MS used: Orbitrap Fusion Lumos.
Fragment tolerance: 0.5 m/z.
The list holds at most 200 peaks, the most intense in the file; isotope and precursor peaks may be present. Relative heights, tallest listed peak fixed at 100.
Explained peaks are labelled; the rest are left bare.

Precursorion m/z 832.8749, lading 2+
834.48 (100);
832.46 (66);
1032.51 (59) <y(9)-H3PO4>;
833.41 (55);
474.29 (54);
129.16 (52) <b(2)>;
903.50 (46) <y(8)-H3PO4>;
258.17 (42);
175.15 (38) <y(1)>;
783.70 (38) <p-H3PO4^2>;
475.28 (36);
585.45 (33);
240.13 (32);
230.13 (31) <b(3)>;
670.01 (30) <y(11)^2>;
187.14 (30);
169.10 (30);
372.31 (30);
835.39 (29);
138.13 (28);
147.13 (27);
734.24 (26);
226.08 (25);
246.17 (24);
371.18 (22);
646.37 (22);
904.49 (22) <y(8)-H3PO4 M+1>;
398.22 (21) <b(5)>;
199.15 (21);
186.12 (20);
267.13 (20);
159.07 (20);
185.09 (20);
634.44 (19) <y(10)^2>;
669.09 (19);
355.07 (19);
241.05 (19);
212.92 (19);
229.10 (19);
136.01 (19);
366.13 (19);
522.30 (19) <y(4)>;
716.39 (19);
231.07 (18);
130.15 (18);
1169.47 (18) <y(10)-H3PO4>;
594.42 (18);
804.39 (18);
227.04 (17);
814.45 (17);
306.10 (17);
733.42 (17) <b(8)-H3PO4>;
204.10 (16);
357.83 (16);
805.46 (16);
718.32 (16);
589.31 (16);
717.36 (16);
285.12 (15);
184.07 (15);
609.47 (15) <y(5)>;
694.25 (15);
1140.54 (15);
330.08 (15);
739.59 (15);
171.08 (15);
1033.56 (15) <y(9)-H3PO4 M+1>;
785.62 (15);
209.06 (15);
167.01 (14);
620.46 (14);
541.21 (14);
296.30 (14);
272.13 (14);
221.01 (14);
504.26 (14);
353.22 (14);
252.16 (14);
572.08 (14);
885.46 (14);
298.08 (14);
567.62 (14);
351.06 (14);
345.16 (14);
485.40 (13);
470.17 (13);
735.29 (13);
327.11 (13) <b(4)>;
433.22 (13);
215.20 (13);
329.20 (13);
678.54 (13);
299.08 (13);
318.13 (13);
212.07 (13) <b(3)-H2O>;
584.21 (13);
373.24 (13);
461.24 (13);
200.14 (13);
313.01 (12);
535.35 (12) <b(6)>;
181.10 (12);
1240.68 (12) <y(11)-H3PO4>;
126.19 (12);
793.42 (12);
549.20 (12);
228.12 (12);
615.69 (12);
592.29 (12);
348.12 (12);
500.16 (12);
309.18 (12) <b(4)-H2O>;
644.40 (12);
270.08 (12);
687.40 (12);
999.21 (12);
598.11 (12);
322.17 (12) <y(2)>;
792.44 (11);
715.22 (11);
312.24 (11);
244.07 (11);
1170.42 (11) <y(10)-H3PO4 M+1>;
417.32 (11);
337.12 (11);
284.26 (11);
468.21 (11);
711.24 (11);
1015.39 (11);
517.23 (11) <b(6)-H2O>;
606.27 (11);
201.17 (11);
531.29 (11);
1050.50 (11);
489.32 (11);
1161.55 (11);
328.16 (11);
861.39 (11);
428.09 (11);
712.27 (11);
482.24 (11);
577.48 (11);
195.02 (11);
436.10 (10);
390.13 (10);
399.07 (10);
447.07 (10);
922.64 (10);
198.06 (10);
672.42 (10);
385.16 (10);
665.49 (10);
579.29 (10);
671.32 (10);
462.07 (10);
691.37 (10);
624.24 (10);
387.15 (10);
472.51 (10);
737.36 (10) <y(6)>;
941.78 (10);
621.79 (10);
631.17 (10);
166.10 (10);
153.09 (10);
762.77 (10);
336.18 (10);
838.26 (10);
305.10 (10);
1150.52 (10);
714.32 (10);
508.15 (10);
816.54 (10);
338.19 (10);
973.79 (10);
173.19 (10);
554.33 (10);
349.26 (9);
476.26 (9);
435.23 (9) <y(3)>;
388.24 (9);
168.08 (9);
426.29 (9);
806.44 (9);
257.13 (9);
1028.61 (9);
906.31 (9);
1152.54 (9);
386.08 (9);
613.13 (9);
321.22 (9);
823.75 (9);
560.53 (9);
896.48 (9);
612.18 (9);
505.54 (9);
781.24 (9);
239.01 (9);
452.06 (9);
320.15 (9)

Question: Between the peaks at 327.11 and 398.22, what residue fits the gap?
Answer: The residue mass of alanine (A) is 71.04, which matches the gap of 71.11.

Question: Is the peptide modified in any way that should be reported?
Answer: Yes. Modification entry: phosphorylation on S8.

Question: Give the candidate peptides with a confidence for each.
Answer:
  AGTPAHES[Phospho]PQSSIFR (confidence 85%)
  AGTPAHESPQS[Phospho]SIFR (confidence 10%)
The fragments leave the site open.

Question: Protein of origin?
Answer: Protein FAM13C (Fam13c, Q9DBR2), residues 123 to 137.